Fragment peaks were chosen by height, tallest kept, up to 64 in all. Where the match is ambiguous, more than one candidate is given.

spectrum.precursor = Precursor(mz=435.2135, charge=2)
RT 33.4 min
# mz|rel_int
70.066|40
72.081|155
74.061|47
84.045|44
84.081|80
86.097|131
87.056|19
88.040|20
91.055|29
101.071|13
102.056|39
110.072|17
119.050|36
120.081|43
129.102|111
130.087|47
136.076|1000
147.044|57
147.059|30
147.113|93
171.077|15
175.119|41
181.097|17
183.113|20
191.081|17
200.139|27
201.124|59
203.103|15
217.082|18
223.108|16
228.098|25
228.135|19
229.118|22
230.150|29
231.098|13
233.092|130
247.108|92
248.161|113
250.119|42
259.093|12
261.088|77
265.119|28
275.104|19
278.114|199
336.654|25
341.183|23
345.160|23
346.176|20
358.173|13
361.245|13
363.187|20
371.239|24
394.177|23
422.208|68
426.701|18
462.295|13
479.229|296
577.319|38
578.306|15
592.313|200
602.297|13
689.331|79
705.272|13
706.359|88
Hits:
* YNIGC(pam)TK [90%]
Monoisotopic mass: 868.4113 Da | Intensity explained: 68% | Protein match: Outer membrane protein beta-barrel domain-containing protein (PBR_2627, D8DYY2) | Taxon: Segatella baroniae | Residues whose order the peaks leave open: none
Interpreted peaks:
- 74.06: T immonium
- 84.08: K-NH3 immonium
- 86.10: L/I immonium
- 87.06: N immonium
- 129.10: y1-H2O
- 130.09: y1-NH3
- 136.08: Y immonium
- 147.11: y1
- 200.14: internal NI-CO
- 228.14: internal NI
- 230.15: y2-H2O
- 248.16: y2
- 250.12: a2
- 261.09: b2-NH3
- 278.11: b2
- 345.16: internal IGC(pam)
- 422.21: y3
- 426.70: precursor-NH3 2+
- 479.23: y4
- 592.31: y5
- 689.33: y6-NH3
- 706.36: y6

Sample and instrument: The sample was taken from Segatella baroniae B14. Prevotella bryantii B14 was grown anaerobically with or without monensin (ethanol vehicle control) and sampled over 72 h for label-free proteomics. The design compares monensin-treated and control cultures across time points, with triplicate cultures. Sample details: strain: B14; material: cells; medium: M2-B. Proteins were digested with trypsin. The instrument in this experiment was Q Exactive HF; ions were fragmented by HCD.